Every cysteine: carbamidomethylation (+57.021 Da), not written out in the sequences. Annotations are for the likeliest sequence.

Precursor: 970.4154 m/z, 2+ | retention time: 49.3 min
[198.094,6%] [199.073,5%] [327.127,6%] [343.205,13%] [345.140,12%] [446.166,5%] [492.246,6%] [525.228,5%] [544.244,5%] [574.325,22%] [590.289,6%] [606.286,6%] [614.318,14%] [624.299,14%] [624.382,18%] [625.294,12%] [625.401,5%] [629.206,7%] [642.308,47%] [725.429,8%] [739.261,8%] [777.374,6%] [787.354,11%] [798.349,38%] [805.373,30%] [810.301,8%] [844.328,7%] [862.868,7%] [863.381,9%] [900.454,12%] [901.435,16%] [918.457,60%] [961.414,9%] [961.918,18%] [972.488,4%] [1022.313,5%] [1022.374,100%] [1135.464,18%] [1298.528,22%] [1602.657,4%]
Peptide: no peptide assigned

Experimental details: The sample under study is from Adineta vaga. Sample details: material: whole animal soluble protein extract. Peptides were produced with trypsin as the protease. Note that the instrument was timsTOF Pro.